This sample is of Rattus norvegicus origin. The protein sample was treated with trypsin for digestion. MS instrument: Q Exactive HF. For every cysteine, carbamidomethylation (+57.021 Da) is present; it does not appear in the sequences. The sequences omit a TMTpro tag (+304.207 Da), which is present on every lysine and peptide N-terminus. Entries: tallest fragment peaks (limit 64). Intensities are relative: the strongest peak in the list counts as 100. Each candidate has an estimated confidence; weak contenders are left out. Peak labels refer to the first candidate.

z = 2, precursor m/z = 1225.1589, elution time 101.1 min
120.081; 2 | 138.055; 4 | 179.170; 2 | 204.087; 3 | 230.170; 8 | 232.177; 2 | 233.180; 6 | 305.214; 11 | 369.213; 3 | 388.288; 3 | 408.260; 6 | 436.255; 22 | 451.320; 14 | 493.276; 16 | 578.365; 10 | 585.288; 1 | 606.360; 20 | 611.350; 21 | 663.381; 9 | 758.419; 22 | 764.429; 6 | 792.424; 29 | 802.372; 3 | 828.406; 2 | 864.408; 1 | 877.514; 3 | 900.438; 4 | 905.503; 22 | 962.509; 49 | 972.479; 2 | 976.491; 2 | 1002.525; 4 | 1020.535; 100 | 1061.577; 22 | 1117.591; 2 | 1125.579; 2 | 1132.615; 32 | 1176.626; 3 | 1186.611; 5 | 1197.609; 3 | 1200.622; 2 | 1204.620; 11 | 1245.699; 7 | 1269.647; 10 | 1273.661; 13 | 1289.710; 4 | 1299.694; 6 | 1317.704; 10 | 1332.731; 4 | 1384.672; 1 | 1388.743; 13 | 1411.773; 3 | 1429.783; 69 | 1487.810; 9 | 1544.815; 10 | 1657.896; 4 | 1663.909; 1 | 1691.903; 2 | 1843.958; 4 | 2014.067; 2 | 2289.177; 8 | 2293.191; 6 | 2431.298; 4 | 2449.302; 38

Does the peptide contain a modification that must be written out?
None.

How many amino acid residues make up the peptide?
The peptide is 17 residues long.

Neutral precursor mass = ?
Multiplying (m/z − 1.00728) by 2 gives a neutral mass of 2448.303 Da.

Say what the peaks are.
y(1) 451.320
y(2) 611.350
y(3) 758.419
y(5) 962.509
y(6) 1061.577
y(7) 1132.615
y(8) 1245.699
y(9) 1332.731
y(10) 1429.783
y(12) 1657.896
y(14) 1843.958
y(16) 2014.067
b(1) 436.255
b(2) 493.276
b(3) 606.360
b(4) 663.381
b(5) 792.424
b(6) 905.503
b(7) 1020.535
b(8) 1117.591
b(9) 1204.620
b(10) 1317.704
b(11) 1388.743
b(12) 1487.810
b(14) 1691.903
y(10)-18 1411.773
b(7)-18 1002.525
b(9)-18 1186.611
b(10)-18 1299.694
a(1) 408.260
a(3) 578.365
a(5) 764.429
a(6) 877.514
a(9) 1176.626
a(10) 1289.710
a(14) 1663.909
p 2449.302
internal PSIA 369.213
F immonium 120.081
tag ion 305.214

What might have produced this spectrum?
MGIGELDPSIAVGFFCK - 0.99

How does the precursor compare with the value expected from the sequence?
Taking 1225.1594 as the calculated m/z, the error equals -0.4 ppm.

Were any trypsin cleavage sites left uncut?
Count: 0.